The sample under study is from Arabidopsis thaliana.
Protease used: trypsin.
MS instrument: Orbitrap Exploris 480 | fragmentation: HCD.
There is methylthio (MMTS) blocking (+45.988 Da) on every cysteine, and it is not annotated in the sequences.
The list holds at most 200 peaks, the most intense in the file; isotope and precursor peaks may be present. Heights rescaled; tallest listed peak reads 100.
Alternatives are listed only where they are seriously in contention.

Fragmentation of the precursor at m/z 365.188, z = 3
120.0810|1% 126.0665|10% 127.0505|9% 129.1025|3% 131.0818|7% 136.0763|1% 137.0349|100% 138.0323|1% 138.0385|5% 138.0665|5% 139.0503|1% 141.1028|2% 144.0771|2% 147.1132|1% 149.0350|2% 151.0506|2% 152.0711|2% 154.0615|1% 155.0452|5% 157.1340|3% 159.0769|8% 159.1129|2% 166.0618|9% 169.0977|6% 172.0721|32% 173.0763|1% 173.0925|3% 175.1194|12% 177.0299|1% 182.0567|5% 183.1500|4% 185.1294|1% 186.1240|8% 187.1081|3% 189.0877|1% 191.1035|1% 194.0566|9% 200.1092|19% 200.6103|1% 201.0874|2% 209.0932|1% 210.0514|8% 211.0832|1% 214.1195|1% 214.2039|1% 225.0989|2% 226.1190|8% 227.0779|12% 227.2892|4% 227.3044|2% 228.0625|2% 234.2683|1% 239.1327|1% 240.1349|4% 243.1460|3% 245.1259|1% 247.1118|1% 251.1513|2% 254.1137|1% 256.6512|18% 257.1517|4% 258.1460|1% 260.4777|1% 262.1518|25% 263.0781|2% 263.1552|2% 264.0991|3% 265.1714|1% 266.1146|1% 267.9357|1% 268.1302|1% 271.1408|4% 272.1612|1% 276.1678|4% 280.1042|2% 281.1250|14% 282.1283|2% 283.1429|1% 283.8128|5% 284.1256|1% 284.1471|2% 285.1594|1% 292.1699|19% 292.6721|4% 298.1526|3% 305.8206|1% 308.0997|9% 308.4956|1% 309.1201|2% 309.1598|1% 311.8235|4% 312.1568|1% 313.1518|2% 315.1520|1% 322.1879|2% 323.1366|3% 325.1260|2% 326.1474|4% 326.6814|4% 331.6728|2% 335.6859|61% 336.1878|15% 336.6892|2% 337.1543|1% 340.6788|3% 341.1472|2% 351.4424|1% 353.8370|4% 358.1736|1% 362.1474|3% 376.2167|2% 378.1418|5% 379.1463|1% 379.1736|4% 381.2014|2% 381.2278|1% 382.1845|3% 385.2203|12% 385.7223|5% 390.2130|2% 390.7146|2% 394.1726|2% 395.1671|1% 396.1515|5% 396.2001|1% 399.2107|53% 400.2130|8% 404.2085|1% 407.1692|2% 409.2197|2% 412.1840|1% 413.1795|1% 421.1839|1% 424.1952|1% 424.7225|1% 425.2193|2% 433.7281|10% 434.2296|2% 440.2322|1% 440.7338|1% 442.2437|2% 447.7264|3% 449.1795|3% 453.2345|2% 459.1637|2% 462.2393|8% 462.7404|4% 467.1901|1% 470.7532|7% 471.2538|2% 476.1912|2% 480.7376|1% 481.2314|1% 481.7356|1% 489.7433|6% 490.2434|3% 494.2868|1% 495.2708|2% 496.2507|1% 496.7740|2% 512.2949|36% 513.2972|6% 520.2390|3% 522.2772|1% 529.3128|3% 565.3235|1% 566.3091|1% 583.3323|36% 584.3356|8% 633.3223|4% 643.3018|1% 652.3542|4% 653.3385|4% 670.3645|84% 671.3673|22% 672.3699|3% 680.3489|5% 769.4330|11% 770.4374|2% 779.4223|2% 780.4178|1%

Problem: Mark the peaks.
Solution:
y1 +R: 175.1194
y2 +S: 262.1518
y3 +H: 399.2107
y3^2+: 200.1092
y4 +L: 512.2949
y4^2+: 256.6512
y5 +A: 583.3323
y5^2+: 292.1699
y6 +S: 670.3645
y6^2+: 335.6859
y7 +V: 769.4330
y7^2+: 385.2203
y7^3+: 257.1517
y8^2+ +N: 442.2437
y9^2+ +G: 470.7532
b2 +H(ox)G: 211.0832
b3 +N: 325.1260
b4 +V: 424.1952
y2-NH3: 245.1259
y3-H2O: 381.2014
y3-NH3: 382.1845
y3-H2O^2+: 191.1035
y4-H2O: 494.2868
y4-NH3: 495.2708
y5-H2O: 565.3235
y5-NH3: 566.3091
y6-H2O: 652.3542
y6-NH3: 653.3385
y6-H2O^2+: 326.6814
y7-H2O^2+: 376.2167
y8-NH3^2+: 433.7281
y9-NH3^2+: 462.2393
b3-NH3: 308.0997
b3-H2O^2+: 154.0615
b4-NH3: 407.1692
b5-H2O^2+: 247.1118
a1: 126.0665
a4: 396.2001
int(SA-CO): 131.0818
int(GN-CO): 144.0771
int(AL-CO): 157.1340
int(SA): 159.0769
int(VS-CO): 159.1129
int(VS-H2O): 169.0977
int(GN): 172.0721
int(AL): 185.1294
int(NV-CO): 186.1240
int(VS): 187.1081
int(NV): 214.1195
int(HS): 225.0989
int(VSA-H2O): 240.1349
int(LH): 251.1513
int(VSA): 258.1460
int(GNV): 271.1408
int(SAL): 272.1612
int(ALH): 322.1879
int(GNVS): 358.1736
int(SALH): 409.2197
int(GN) isotope: 173.0763
y3^2+ isotope: 200.6103
y2 isotope: 263.1552
y5^2+ isotope: 292.6721
y6^2+ isotope: 336.1878
y6^2+ 2nd isotope: 336.6892
y7^2+ isotope: 385.7223
y3 isotope: 400.2130
y8-NH3^2+ isotope: 434.2296
y9-NH3^2+ isotope: 462.7404
y9^2+ isotope: 471.2538
y4 isotope: 513.2972
y5 isotope: 584.3356
y6 isotope: 671.3673
y6 2nd isotope: 672.3699
y7 isotope: 770.4374

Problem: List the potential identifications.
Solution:
1. H(ox)GNVSALHSR (confidence 90%)